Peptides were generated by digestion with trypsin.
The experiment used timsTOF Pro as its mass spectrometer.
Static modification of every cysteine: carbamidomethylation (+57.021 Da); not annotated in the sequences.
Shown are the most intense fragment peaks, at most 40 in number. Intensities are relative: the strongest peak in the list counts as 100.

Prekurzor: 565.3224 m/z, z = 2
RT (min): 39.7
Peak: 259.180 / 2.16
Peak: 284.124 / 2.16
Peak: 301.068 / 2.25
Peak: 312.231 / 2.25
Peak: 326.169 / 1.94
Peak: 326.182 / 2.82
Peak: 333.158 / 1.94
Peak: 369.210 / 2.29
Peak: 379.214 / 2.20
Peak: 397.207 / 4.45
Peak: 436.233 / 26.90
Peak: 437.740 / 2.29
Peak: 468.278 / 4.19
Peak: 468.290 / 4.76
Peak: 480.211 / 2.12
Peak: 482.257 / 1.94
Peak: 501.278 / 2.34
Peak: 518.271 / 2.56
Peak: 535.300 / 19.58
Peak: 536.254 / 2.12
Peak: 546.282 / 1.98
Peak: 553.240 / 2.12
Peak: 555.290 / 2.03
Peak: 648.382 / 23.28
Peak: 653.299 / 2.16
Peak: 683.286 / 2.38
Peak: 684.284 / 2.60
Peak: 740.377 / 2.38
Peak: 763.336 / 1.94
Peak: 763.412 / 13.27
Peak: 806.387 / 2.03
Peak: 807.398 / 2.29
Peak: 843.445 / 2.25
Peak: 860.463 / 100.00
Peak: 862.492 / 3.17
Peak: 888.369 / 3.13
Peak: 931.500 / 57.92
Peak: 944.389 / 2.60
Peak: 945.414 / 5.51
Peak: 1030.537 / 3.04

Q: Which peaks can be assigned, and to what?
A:
internal-APD: 284.124
internal-PDL: 326.169
y(3): 379.214
internal-APDL: 397.207
y(4): 436.233
b(5): 482.257
y(5)-NH3: 518.271
y(5): 535.300
y(6): 648.382
y(7): 763.412
y(8)-NH3: 843.445
y(8): 860.463
y(9): 931.500

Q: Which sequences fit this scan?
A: VVAPDLVGFGR - 0.99

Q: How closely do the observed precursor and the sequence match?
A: The calculated m/z is 565.3218, so the error is +1.0 ppm.

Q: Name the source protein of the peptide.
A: Haloalkane dehalogenase (dhmA, B8H3S9), residues 76 to 86.